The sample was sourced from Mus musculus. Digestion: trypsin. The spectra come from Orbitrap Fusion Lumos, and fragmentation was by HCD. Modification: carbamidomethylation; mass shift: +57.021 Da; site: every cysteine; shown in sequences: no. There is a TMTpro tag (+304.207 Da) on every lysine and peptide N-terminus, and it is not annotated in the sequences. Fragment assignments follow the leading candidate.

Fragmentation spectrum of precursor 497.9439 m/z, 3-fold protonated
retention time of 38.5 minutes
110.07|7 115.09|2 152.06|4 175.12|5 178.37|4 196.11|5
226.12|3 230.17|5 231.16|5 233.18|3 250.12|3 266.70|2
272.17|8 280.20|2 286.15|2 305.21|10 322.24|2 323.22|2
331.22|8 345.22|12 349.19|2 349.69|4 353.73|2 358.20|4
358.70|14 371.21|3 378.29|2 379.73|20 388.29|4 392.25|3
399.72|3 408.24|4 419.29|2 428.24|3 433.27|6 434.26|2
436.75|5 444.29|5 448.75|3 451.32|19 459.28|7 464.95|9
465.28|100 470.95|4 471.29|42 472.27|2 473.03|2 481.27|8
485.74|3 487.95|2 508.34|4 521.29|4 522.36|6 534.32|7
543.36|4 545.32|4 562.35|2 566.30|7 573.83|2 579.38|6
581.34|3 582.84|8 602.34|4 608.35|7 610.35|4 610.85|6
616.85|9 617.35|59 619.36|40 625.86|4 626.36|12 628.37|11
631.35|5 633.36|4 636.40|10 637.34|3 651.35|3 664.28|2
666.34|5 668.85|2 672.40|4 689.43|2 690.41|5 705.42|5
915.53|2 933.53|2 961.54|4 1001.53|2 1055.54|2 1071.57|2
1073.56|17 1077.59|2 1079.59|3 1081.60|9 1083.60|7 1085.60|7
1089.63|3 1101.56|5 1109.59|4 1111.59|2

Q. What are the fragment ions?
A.
  231.16 b1^2
  305.21 tag ion
  345.22 b3^2
  379.73 b4-H3PO4^2
  408.24 b5-H3PO4^2
  436.75 b6-H3PO4^2
  451.32 y1
  465.28 prec-H3PO4^3
  472.27 b7-H3PO4^2
  485.74 b6^2
  522.36 y2
  543.36 b2-NH3
  562.35 y3-NH3
  579.38 y3
  636.40 y4
  672.40 b3-NH3
  689.43 b3
  705.42 y5-H3PO4
  933.53 y7-H3PO4

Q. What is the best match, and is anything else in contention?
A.
1. RVES[+79.9663]GGAK, probability 0.99

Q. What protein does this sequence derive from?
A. Protein CASC3 (Casc3, Q8K3W3), residues 62 to 69.

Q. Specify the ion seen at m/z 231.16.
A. Peak m/z 231.16 -> b1^2: the first residue (R), charge 2+.